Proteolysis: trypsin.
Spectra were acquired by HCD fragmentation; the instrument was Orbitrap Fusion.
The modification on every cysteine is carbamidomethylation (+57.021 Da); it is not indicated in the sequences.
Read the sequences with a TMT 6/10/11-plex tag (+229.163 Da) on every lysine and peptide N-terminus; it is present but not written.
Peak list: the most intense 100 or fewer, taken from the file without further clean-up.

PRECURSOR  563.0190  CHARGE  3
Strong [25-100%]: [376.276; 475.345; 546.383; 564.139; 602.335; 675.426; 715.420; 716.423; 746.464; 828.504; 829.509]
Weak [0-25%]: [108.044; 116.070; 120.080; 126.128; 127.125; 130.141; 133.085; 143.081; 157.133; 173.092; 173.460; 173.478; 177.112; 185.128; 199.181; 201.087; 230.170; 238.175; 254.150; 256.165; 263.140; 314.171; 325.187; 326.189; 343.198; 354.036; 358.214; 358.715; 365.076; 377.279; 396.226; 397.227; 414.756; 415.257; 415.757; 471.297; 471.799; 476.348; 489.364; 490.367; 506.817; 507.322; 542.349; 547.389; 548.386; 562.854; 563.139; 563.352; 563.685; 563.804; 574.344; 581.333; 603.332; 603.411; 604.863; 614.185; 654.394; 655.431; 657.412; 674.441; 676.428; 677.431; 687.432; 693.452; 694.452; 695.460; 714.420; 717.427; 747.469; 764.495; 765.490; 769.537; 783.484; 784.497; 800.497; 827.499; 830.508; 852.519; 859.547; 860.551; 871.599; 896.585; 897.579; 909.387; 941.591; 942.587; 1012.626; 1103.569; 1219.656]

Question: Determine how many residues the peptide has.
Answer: Peptide length = 12 residues.

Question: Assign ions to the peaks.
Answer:
mz,ion
126.13,reporter
127.13,reporter
130.14,reporter
157.13,internal-LA-CO
173.09,internal-AE-CO
185.13,internal-LA
201.09,internal-AE
230.17,whole tag
238.18,y2++
314.17,internal-LAE
376.28,y1+
377.28,y1+ isotope
475.35,y2+
476.35,y2+ isotope
546.38,y3+
547.39,y3+ isotope
574.34,a4+
602.34,b4+
657.41,y4-H2O+
675.43,y4+
676.43,y4+ isotope
677.43,y4+ 2nd isotope
715.42,b5+
716.42,b5+ isotope
717.43,b5+ 2nd isotope
746.46,y5+
747.47,y5+ isotope
828.50,b6+
829.51,b6+ isotope
830.51,b6+ 2nd isotope
859.55,y6+
860.55,y6+ isotope
941.59,b7+
942.59,b7+ isotope
1012.63,b8+

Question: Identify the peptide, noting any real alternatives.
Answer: {"DSGLLLLAEAVK": "99%"}

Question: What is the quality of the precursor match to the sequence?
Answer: The m/z calculates to 563.0184, so the error is +1.1 ppm.

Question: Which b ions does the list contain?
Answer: b4, b5, b6, b7 and b8.